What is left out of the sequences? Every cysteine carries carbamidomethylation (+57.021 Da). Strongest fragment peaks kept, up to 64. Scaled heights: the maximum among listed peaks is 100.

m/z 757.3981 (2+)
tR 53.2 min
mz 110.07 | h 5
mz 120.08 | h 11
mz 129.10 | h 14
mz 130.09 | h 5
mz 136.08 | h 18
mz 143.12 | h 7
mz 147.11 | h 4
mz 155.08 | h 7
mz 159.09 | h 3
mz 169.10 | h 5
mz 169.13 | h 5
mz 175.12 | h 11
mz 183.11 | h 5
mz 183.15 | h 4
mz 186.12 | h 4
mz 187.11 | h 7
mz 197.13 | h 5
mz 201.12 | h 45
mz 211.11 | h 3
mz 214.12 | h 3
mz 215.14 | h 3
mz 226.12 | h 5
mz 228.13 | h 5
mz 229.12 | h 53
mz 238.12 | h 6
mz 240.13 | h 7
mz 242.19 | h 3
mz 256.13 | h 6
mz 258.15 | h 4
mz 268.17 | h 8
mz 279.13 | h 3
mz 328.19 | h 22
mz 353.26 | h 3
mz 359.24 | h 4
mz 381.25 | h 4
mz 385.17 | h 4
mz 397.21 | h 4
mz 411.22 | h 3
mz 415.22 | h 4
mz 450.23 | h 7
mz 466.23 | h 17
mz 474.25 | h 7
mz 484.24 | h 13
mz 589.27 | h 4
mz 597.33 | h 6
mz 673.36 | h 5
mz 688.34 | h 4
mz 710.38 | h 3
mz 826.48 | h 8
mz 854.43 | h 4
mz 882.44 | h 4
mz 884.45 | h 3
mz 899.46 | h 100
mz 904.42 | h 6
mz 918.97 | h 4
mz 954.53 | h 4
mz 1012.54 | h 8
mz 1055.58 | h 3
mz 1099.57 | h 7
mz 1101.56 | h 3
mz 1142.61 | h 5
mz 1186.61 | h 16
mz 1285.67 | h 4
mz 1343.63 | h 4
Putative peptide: DIVSSIPENAEALR (very high)
Calculated monoisotopic mass: 1512.7784 Da | Source protein: 5'-nucleotidase (BJF96_g5570, A0A2J8E882) | Location: 295-308 | Precursor neutral mass: 1512.782 Da
Fragment ions: 175.12 -> y_1, 359.24 -> y_3, 673.36 -> y_6, 899.46 -> y_8, 450.23 -> y_8^2, 1012.54 -> y_9, 1099.57 -> y_10, 1186.61 -> y_11, 1285.67 -> y_12, 229.12 -> b_2, 328.19 -> b_3, 415.22 -> b_4, 211.11 -> b_2-H2O, 397.21 -> b_4-H2O, 484.24 -> b_5-H2O, 597.33 -> b_6-H2O, 201.12 -> a_2, 169.10 -> internal VS-H2O, 187.11 -> internal VS

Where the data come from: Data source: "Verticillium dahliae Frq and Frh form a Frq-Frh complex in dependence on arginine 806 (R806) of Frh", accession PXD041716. The biological source of the sample is Verticillium dahliae JR2. Mycelia grown 2 days in simulated xylem medium in light; GFP-trap pull-down; chloroform-methanol extraction; trypsin digestion with RapiGest; StageTip cleanup; LC-MS/MS on Q Exactive HF (HCD); MaxQuant/Perseus label-free analysis. The sample: strain: JR2; material: mycelium; medium: simulated xylem medium (liquid); time: 2 days. The protease here was trypsin. Spectra were acquired by HCD fragmentation; the instrument was Q Exactive HF.